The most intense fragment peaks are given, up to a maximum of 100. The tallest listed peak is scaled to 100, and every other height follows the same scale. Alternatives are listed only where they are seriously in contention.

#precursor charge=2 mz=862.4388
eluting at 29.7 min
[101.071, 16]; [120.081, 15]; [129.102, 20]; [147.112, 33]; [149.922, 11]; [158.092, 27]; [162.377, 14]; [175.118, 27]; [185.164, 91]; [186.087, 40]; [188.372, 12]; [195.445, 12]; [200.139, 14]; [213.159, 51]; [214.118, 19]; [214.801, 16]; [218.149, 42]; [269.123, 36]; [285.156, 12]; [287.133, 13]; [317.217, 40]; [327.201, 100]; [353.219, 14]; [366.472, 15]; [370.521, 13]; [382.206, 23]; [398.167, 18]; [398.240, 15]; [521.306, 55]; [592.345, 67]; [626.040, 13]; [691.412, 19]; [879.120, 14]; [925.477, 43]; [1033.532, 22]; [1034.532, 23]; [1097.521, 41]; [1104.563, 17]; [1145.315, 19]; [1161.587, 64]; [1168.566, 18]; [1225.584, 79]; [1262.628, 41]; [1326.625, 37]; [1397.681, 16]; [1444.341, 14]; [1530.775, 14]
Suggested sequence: LVNATGAGDSM(ox)VAGFVAK
Probability: 99%
Mods: oxidation on M11
Theoretical neutral mass: 1722.8611 Da
Explained intensity: 80%
Backbone bonds with an ion: 13 of 17
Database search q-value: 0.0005
Precursor neutral mass: 1722.863 Da
Residues whose order the peaks leave open: L1-V2, G8-D9, S10-M11, G14-F15
Fragment assignments:
* 120.08 = F immonium
* 129.10 = y1-H2O
* 147.11 = y1
* 158.09 = internal NA-CO
* 185.16 = a2
* 186.09 = internal NA
* 200.14 = y2-H2O
* 213.16 = b2
* 214.12 = internal VN
* 218.15 = y2
* 269.12 = internal NAT-H2O
* 285.16 = internal VNA
* 287.13 = internal NAT
* 317.22 = y3
* 327.20 = b3
* 398.24 = b4
* 521.31 = y5
* 592.35 = y6
* 691.41 = y7
* 925.48 = y9
* 1033.53 = y11-CH4SO
* 1034.53 = y11-CH4SO 13C
* 1097.52 = y11
* 1104.56 = y12-CH4SO
* 1161.59 = y13-CH4SO
* 1168.57 = y12
* 1225.58 = y13
* 1262.63 = y14-CH4SO
* 1326.63 = y14

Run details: Conditions of this sample: organism: Homo sapiens; material: ancient dental calculus; protein fraction: insoluble (GuHCl). The proteins were cleaved with trypsin.